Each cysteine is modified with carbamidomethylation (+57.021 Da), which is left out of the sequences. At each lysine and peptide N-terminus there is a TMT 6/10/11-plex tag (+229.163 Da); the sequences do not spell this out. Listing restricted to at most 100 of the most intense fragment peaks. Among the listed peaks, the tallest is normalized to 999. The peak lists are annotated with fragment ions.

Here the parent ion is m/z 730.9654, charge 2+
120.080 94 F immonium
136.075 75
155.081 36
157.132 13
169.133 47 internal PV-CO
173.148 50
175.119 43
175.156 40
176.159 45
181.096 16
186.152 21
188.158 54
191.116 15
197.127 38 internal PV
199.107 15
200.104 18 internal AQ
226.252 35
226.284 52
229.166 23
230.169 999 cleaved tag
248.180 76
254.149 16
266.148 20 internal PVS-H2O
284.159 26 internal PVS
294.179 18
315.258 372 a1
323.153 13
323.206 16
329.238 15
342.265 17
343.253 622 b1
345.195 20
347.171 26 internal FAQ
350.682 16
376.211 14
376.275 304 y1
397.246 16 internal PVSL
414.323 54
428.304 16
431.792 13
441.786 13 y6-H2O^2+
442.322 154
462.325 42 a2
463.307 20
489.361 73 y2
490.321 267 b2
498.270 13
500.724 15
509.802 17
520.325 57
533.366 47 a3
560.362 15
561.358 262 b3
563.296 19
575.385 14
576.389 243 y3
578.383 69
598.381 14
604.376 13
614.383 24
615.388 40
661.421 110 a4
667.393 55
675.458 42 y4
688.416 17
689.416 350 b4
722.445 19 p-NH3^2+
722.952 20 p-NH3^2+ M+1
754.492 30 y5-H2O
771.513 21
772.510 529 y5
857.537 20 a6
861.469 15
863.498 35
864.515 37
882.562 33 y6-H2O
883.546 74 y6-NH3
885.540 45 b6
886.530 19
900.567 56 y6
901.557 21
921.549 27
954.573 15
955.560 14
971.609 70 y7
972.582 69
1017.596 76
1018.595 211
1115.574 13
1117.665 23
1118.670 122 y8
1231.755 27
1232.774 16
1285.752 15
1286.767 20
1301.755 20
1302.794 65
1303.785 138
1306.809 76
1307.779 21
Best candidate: IFAQPVSLK, 0.99
Modified residues: only the fixed ones | Backbone bonds with an ion: 8 of 8 | From protein: Bromodomain-containing protein 1 (BRD1, O95696) | Organism: Homo sapiens

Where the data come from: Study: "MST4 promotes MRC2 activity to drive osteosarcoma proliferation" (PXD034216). Taxon: Homo sapiens. Sample details: strain: SaOS-2; material: osteosarcoma cells; tmt mix: MST4 overexpression and empty vector control, three replicates each. The protease here was trypsin. Spectra were recorded on Orbitrap Fusion using HCD fragmentation.